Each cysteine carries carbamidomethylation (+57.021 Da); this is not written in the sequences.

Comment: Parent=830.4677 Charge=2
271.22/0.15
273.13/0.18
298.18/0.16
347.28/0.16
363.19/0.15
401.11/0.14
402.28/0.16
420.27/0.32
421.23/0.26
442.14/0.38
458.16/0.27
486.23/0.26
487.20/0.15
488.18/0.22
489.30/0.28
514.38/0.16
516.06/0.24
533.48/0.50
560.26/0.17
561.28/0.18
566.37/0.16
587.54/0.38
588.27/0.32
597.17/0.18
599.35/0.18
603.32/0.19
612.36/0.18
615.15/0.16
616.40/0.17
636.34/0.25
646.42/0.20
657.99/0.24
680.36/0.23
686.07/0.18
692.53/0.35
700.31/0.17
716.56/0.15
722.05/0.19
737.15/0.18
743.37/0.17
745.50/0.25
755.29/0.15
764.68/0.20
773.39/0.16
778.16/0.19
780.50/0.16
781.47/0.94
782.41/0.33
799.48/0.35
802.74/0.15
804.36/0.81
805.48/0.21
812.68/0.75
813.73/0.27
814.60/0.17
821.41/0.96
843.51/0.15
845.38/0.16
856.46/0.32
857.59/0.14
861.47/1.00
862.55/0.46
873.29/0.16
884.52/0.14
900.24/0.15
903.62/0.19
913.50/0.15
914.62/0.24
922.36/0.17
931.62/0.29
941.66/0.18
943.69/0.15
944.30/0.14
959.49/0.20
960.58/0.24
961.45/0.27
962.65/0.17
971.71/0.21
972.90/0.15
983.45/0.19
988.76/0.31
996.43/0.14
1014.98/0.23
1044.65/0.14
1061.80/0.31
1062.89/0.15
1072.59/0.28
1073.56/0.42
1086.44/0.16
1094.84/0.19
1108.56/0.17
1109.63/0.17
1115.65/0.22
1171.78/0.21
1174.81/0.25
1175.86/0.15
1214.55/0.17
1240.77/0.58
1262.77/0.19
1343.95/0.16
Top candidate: DLSGILTVGGTILGTSR
Confidence in the match: almost certain, 99%
Mods: none | Share of listed intensity explained: 41% | Cleavages seen: 11 of 16 | Protein match: ATP-dependent 6-phosphofructokinase (pfkA, U1FCF5) | Location: 60-76 | Observed mass: 1658.921 Da
Peak labels:
- 298.18: b3-H2O
- 363.19: y3
- 402.28: y4-H2O
- 420.27: y4
- 486.23: b5
- 533.48: y5
- 588.27: y12++
- 599.35: b6
- 646.42: y6
- 700.31: b7
- 716.56: y15++
- 781.47: b8-H2O
- 782.41: b8-H2O isotope
- 799.48: b8
- 804.36: y8
- 805.48: y8 isotope
- 821.41: prec-H2O++
- 843.51: y9-H2O
- 856.46: b9
- 857.59: b9 isotope
- 861.47: y9
- 862.55: y9 isotope
- 913.50: b10
- 960.58: y10
- 1061.80: y11
- 1062.89: y11 isotope
- 1109.63: b12-H2O
- 1174.81: y12
- 1175.86: y12 isotope
- 1240.77: b13

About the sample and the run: The sample comes from Cutibacterium granulosum DSM 20700. Cleavage enzyme: trypsin. Instrument: Orbitrap Fusion Lumos; fragmentation: CID. Fragment m/z values are accurate only to about 0.5.